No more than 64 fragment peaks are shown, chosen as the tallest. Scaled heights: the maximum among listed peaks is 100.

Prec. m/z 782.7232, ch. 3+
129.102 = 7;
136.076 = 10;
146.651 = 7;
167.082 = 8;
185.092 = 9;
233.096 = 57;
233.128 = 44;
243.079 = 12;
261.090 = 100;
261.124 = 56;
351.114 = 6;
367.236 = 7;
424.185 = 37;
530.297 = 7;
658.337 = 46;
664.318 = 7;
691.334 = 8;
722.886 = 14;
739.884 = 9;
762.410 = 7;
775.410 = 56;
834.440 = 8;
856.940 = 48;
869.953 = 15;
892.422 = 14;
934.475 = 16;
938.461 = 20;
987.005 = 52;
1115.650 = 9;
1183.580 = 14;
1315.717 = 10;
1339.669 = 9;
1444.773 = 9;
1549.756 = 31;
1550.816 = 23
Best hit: EMIPYYPLGVYKDITKEAES (confidence 0.90)
Modifications: none
Chemical formula: C108H164N22O34S
Theoretical neutral mass: 2345.1501 Da
Bond coverage: 9 of 19
Source protein: 2-oxoglutarate oxidoreductase (CPZ25_019425, A0A4V1GMI4)
Location: 231-250
Organism: Eubacterium maltosivorans
Peak labels:
m/z 136.076: Y immonium
m/z 233.096: a2
m/z 233.128: int PY-CO
m/z 243.079: b2-H2O
m/z 261.090: b2
m/z 261.124: int PY
m/z 367.236: int PLGV
m/z 424.185: int PYY
m/z 530.297: int PLGVY
m/z 658.337: y17^3
m/z 664.318: y6
m/z 775.410: y14^2
m/z 856.940: y15^2
m/z 892.422: y8
m/z 938.461: y16^2
m/z 987.005: y17^2
m/z 1183.580: y10
m/z 1339.669: y12

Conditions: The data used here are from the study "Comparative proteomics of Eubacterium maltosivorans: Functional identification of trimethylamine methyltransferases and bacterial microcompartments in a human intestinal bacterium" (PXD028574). The sample originates from Eubacterium maltosivorans. Sample conditions: material: cells; medium: basal medium with 2.5 g/L peptone and 2.5 g/L yeast extract; treatment: carnitine; dose: 20 mM; time: late exponential phase. The peptides come from proteins digested with trypsin. Instrument and fragmentation method: Orbitrap Exploris 480, HCD.